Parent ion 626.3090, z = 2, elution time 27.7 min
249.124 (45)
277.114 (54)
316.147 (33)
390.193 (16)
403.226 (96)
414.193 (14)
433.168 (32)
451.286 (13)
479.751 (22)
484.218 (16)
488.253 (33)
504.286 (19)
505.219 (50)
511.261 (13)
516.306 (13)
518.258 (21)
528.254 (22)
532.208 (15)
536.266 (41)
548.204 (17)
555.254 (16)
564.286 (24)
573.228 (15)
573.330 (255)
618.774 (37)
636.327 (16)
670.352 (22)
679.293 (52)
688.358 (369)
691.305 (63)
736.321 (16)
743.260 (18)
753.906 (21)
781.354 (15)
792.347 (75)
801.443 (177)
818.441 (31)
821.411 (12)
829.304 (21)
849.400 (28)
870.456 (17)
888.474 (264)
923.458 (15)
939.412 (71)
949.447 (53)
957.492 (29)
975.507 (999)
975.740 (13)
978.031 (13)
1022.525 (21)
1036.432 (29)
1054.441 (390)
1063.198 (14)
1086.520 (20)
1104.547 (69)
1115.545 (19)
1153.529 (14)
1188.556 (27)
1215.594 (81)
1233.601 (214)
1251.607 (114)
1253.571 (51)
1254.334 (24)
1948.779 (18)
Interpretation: FESSLDGIVER - firm
PTMs: none | Elemental formula: C54H86N14O20 | Cleavages seen: 8 of 10 | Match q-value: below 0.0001 | Protein match: RNA polymerase II subunit A C-terminal domain phosphatase (PDIGIT_LOCUS8037, A0A9W4UH80) | Position in protein: 61-71 | Order not fixed by the main ion series: V9-R11
What each peak is: y9 975.507 | y6 688.358 | y8 888.474 | y5 573.330 | y7 801.443 | p 1251.607 | y3 403.226 | y10 1104.547 | b2 277.114 | b6 679.293 | a2 249.124 | SLD internal 316.147 | y9^2 488.253 | b4-H2O 433.168 | y9-H2O 957.492 | b8 849.400 | y9-NH3^2 479.751 | y6-H2O 670.352 | y10-H2O 1086.520 | y8-H2O 870.456 | b7 736.321 | y4 516.306

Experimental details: The origin of the sample is Periconia digitata. Recorded for this sample: strain: Y3 (CNCM I-4278); material: mycelium. Digested with trypsin. Measured on timsTOF Pro.